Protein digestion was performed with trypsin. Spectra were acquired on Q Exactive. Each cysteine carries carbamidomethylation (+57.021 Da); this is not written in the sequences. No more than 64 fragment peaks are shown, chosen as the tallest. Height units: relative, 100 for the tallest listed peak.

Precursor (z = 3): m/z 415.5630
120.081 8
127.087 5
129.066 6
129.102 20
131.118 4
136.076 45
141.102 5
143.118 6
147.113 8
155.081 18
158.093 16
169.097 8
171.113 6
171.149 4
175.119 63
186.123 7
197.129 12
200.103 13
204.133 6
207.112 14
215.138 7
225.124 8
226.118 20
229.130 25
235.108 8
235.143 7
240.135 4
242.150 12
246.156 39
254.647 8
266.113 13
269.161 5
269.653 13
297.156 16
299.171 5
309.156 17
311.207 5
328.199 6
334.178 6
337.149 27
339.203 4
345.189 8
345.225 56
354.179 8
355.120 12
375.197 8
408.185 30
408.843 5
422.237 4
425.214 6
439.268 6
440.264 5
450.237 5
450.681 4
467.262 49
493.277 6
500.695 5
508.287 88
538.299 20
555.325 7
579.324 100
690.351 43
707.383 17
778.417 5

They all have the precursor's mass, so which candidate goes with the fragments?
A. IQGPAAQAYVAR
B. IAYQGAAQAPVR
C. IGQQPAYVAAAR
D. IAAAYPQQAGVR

Best fit: A
Matched ions (b and y): 12 for A, 2 for B, 4 for C and 1 for D.

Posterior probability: 99%
Interpreted peaks: 175.119 [y1], 246.156 [y2], 345.225 [y3], 508.287 [y4], 254.647 [y4^2], 579.324 [y5], 707.383 [y6], 778.417 [y7], 242.150 [b2], 299.171 [b3], 467.262 [b5], 538.299 [b6], 158.093 [y1-17], 229.130 [y2-17], 328.199 [y3-17], 690.351 [y6-17], 225.124 [b2-17], 450.237 [b5-17], 439.268 [a5], 127.087 [int GP-28], 141.102 [int PA-28], 143.118 [int VA-28], 155.081 [int GP], 169.097 [int PA], 171.113 [int VA], 200.103 [int AQ], 207.112 [int AY-28], 226.118 [int GPA], 235.108 [int AY], 240.135 [int PAA], 297.156 [int GPAA], 334.178 [int AYV], 354.179 [int QGPA], 136.076 [immonium Y]